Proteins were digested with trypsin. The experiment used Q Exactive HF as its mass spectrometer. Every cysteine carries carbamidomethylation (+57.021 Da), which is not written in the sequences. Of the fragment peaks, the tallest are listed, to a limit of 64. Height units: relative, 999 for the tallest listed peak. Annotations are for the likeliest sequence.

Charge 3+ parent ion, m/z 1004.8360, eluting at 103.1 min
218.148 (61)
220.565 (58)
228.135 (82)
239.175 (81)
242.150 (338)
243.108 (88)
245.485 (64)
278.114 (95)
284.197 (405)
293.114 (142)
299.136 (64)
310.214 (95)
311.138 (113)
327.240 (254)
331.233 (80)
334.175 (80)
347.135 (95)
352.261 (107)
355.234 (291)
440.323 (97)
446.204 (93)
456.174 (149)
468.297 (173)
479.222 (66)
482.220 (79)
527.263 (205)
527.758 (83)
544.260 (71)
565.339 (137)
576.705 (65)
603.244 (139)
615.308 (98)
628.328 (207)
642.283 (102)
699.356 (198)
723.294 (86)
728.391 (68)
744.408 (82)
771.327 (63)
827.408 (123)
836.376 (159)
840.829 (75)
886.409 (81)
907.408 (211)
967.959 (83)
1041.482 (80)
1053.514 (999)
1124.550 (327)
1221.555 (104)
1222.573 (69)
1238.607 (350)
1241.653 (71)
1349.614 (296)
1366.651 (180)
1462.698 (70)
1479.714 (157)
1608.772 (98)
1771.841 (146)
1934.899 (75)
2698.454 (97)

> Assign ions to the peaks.
y2 at 218.15, y3 at 331.23, y4 at 468.30, y5 at 628.33, y6 at 699.36, y7 at 827.41, y9 at 1053.51, y9^2 at 527.26, y10 at 1124.55, y11 at 1238.61, y12 at 1366.65, y13 at 1479.71, y14 at 1608.77, y15 at 1771.84, y15^2 at 886.41, y16 at 1934.90, y16^2 at 967.96, y17^2 at 1041.48, b3 at 284.20, b4 at 355.23, b11 at 1241.65, y11-17 at 1221.56, y12-17 at 1349.61, y13-17 at 1462.70, b6-17 at 565.34, b7-17 at 728.39, a4 at 327.24, int. LN at 228.14, int. IQ at 242.15, int. QN at 243.11, int. NY at 278.11, int. YE at 293.11, int. FY at 311.14, int. SVF at 334.18, int. YYE at 456.17, int. ACHL at 482.22, int. FYYE at 603.24

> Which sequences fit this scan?
LGLALNYSVFYYEIQNAPEQACHLAK, probability 99%

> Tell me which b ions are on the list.
b3, b4 and b11.

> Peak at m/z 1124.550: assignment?
At m/z 1124.550: y10, corresponding to the last 10 residues (APEQACHLAK), charge 1+.

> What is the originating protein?
14-3-3 protein gamma (YWHAG, P61981), residues 173 to 198.

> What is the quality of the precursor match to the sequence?
Against the calculated m/z of 1004.8357, the error is +0.3 ppm.